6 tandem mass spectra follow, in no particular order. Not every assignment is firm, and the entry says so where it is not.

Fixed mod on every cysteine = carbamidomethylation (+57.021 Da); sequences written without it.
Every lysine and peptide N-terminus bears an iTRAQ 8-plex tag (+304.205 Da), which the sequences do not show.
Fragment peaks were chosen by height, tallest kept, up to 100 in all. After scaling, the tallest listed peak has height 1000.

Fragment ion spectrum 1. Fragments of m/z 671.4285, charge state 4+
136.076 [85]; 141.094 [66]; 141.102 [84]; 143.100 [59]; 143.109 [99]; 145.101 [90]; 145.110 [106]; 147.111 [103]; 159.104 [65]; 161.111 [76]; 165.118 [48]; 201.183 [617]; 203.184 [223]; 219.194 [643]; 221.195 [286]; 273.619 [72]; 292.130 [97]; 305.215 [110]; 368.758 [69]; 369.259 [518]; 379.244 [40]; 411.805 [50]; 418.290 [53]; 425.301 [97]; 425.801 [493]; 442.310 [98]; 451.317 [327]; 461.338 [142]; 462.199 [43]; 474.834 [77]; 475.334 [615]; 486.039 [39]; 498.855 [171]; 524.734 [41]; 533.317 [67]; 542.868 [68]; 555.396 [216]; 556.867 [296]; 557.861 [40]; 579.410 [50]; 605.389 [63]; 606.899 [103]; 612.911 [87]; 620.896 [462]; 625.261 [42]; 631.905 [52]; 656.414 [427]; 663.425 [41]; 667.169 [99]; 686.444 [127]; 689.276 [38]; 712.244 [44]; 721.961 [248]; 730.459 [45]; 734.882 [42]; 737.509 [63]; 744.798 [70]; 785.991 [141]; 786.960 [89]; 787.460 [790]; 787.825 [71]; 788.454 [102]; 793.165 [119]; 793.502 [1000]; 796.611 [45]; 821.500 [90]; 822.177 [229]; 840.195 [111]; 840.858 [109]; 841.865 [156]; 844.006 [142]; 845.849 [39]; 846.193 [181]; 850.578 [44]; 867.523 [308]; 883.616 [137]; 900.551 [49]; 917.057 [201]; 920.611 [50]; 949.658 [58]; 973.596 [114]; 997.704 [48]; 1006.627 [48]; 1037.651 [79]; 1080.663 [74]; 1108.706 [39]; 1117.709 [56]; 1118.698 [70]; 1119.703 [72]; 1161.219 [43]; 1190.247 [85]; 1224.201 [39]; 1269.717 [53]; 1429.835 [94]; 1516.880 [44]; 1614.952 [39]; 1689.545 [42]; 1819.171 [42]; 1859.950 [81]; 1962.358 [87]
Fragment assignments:
451.32	y1 +K
883.62	y2 +K
442.31	y2²⁺
498.86	y3²⁺ +I
555.40	y4²⁺ +I
612.91	y5²⁺ +D
686.44	y6²⁺ +F
721.96	y7²⁺ +A
785.99	y8²⁺ +Q
867.52	y9²⁺ +Y
917.06	y10²⁺ +V
973.60	y11²⁺ +I
737.51	b1 +K
369.26	b1²⁺
425.80	b2²⁺ +I
949.66	b3 +V
475.33	b3²⁺
556.87	b4²⁺ +Y
620.90	b5²⁺ +Q
656.41	b6²⁺ +A
787.46	b8²⁺ +FD
844.01	b9²⁺ +I
900.55	b10²⁺ +I
744.80	b11³⁺ +K
667.17	precursor-NH3⁴⁺
292.13	int. YQ
462.20	int. QAFD
136.08	immonium Y
305.22	whole tag
Suggested sequence: KIVYQAFDIIKK
Reliability: very high

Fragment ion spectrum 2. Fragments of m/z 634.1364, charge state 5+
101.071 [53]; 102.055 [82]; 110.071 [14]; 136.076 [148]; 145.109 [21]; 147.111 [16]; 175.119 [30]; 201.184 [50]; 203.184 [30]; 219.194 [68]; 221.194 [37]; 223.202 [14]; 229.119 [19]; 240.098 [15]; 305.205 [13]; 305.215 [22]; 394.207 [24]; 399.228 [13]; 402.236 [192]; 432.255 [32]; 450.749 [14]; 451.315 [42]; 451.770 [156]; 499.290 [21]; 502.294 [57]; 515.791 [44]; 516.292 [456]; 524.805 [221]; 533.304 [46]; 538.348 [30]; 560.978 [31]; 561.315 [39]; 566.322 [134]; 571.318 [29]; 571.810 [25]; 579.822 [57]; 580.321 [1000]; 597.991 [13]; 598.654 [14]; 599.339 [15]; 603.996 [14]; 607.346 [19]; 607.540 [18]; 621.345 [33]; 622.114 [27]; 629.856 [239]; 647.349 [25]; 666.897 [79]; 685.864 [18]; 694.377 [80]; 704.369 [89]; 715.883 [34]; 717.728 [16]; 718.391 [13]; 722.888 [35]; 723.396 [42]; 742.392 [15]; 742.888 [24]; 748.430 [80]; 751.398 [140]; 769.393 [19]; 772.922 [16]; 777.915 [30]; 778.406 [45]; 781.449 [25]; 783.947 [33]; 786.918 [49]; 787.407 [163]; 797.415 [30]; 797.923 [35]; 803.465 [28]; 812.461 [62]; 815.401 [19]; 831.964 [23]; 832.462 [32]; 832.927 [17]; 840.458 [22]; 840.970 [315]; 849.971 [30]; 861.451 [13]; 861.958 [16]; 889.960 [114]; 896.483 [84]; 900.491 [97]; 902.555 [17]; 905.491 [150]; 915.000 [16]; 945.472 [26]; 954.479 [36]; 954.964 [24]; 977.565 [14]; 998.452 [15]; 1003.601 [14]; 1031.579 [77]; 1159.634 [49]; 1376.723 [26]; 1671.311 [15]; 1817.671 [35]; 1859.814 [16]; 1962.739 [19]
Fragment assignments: none made
Suggested sequence: unknown

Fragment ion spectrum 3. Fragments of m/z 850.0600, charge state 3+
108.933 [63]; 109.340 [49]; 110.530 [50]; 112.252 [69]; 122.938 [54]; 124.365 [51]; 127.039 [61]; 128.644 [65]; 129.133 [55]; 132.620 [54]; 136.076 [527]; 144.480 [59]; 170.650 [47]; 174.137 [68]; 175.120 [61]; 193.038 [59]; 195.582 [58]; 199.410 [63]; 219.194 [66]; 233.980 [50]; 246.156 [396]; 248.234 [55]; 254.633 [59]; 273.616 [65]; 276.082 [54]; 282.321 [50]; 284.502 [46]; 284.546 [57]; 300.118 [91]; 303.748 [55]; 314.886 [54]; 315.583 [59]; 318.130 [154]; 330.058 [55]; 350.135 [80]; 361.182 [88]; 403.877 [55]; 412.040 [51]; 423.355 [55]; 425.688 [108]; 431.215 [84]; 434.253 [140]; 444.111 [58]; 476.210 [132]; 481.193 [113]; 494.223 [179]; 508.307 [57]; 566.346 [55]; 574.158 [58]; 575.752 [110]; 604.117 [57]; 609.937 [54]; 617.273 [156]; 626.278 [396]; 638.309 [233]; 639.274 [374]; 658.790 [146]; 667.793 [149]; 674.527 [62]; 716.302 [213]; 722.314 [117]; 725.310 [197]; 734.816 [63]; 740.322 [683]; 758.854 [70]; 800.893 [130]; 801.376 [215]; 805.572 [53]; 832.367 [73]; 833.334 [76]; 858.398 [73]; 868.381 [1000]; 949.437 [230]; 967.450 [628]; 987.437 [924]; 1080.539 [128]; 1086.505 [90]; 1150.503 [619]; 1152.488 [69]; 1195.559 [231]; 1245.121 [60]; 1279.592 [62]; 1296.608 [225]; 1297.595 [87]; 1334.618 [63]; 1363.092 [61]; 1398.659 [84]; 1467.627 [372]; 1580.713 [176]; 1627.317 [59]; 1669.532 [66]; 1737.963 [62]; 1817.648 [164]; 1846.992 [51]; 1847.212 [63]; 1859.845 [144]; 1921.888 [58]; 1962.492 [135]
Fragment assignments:
175.12	y1 +R
246.16	y2 +A
361.18	y3 +D
476.21	y4 +D
639.27	y5 +Y
740.32	y6 +T
868.38	y7 +Q
967.45	y8 +V
1080.54	y9 +L
1195.56	y10 +D
1296.61	y11 +T
434.25	b1 +E
638.31	b3 +GM[+15.9949]
801.38	b4 +Y
858.40	b5 +G
987.44	b6 +E
1150.50	b7 +Y
1467.63	b10 +TTD
1580.71	b11 +L
722.31	y6-H2O
425.69	y7-H2O²⁺
949.44	y8-H2O
1279.59	y11-NH3
1086.51	b7-CH4SO
300.12	int. TTD-H2O
318.13	int. TTD
350.14	int. YGE
431.22	int. TTDL
481.19	int. YTTD
136.08	immonium Y
1297.60	y11 iso1
Suggested sequence: EGM[+15.9949]YGEYTTDLVQTYDDAR isolated at M+1
Reliability: very high

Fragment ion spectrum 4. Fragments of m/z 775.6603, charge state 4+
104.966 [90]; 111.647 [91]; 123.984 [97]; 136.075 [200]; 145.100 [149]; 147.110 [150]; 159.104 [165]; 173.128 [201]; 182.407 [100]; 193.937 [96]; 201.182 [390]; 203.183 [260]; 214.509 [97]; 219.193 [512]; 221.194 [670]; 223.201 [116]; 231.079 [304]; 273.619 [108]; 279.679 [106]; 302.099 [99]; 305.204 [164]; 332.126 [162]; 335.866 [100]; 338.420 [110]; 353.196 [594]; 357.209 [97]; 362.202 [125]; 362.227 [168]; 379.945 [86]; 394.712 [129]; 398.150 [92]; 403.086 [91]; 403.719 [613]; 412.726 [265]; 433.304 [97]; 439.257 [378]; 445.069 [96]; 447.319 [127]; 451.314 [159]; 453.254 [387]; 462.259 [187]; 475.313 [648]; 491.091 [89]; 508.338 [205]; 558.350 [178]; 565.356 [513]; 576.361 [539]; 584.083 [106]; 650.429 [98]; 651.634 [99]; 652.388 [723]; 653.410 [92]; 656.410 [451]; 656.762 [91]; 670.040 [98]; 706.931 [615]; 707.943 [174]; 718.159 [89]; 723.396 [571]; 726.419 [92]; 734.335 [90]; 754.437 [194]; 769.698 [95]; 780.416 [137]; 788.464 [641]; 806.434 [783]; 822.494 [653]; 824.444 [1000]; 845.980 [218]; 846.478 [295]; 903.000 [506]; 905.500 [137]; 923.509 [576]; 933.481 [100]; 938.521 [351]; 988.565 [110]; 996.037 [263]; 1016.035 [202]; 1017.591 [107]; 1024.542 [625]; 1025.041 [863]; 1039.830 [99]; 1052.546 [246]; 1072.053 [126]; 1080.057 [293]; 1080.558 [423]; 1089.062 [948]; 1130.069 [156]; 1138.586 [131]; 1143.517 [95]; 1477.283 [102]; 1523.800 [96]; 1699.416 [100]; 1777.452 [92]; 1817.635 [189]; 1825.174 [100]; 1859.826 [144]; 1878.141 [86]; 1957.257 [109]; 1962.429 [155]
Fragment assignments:
451.31	y1 +K
508.34	y2 +G
565.36	y3 +G
652.39	y4 +S
822.49	y6 +GL
656.41	y8²⁺ +GK
706.93	y9²⁺ +T
788.46	y10²⁺ +Y
845.98	y11²⁺ +D
903.00	y12²⁺ +N
938.52	y13²⁺ +A
996.04	y14²⁺ +D
1024.54	y15²⁺ +G
1089.06	y16²⁺ +E
1138.59	y17²⁺ +V
362.23	b1 +G
475.31	b2 +I
576.36	b3 +T
723.40	b4 +M[+15.9949]
824.44	b5 +T
923.51	b6 +V
1052.55	b7 +E
433.30	y1-H2O
1016.04	y15-NH3²⁺
1080.06	y16-H2O²⁺
1080.56	y16-NH3²⁺
1130.07	y17-NH3²⁺
558.35	b3-H2O
806.43	b5-H2O
905.50	b6-H2O
988.57	b7-CH4SO
447.32	a2
302.10	int. EGD
754.44	int. YTGK
136.08	immonium Y
846.48	y11²⁺ iso1
1025.04	y15²⁺ iso1
Suggested sequence: GITM[+15.9949]TVEGDANDYTGKGLSGGK
Reliability: very high

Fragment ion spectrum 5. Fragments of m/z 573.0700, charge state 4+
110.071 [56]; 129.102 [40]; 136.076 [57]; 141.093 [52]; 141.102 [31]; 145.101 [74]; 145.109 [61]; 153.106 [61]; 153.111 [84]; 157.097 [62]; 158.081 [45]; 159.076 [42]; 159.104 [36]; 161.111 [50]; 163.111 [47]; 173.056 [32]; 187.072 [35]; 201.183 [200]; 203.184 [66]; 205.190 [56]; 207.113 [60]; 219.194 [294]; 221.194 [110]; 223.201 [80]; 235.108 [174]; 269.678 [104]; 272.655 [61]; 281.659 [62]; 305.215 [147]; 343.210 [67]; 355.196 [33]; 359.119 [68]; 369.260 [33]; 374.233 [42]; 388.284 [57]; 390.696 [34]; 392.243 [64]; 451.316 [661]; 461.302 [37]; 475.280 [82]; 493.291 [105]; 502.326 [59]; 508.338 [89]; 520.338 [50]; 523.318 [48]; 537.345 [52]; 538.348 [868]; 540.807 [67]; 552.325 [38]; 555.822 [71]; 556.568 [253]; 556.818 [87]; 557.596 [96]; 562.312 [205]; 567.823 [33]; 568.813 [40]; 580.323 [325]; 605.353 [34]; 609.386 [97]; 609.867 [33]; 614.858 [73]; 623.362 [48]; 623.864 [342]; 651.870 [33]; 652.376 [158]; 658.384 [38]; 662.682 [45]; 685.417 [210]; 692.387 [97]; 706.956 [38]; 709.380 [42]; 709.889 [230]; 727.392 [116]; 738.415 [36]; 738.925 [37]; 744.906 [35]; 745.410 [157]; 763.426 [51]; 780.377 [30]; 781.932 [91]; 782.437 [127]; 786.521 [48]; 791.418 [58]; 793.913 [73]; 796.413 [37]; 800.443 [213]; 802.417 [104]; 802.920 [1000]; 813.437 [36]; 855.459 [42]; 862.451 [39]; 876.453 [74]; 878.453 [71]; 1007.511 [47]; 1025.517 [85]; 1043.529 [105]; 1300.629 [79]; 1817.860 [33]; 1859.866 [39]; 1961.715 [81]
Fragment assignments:
451.32	y1 +K
538.35	y2 +S
269.68	y2²⁺
685.42	y3 +F
343.21	y3²⁺
800.44	y4 +D
1043.53	y7 +GDA
738.42	y8²⁺ +K
781.93	y9²⁺ +S
855.46	y10²⁺ +F
392.24	b1 +S
493.29	b2 +T
580.32	b3 +S
727.39	b4 +F
623.86	b6²⁺ +SK
652.38	b7²⁺ +G
709.89	b8²⁺ +D
745.41	b9²⁺ +A
802.92	b10²⁺ +D
876.45	b11²⁺ +F
520.34	y2-H2O
782.44	y4-H2O
1025.52	y7-H2O
475.28	b2-H2O
562.31	b3-H2O
709.38	b4-H2O
796.41	b5-H2O
614.86	b6-H2O²⁺
793.91	b10-H2O²⁺
552.33	a3
568.81	precursor-NH3⁴⁺
159.08	int. DA-CO
173.06	int. GD
187.07	int. DA
207.11	int. SF-CO
235.11	int. SF
359.12	int. GDAD
605.35	int. KGD
692.39	int. SKGD
305.22	whole tag
738.93	y8²⁺ iso1
Suggested sequence: STSFSKGDADFSK
Reliability: very high

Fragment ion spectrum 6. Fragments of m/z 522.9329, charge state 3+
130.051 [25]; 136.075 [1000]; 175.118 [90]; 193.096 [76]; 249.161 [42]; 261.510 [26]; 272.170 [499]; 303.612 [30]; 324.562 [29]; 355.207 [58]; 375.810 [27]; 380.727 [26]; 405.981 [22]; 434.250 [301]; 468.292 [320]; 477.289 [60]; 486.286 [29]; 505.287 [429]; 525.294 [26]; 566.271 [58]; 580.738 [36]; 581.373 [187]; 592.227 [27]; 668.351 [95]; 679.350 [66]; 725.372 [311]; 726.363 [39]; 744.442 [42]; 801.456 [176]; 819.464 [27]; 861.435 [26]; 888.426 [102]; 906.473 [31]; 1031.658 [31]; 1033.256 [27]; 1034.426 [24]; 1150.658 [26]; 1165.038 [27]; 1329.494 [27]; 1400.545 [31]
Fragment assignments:
175.12	y1 +R
272.17	y2 +P
566.27	y4 +LT[+79.9663]
679.35	y5 +L
434.25	b1 +E
505.29	b2 +A
668.35	b3 +Y
725.37	b4 +G
888.43	b5 +Y
355.21	y3-H3PO4
468.29	y4-H3PO4
581.37	y5-H3PO4
744.44	y6-H3PO4
801.46	y7-H3PO4
477.29	a2
136.08	immonium Y
Suggested sequence: EAYGYLLT[+79.9663]PR
Reliability: very high

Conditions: The biological source of the sample is Phaeodactylum tricornutum. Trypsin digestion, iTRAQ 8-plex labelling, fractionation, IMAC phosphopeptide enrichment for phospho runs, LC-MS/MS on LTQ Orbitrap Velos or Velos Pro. MS/MS acquired on LTQ Orbitrap Velos.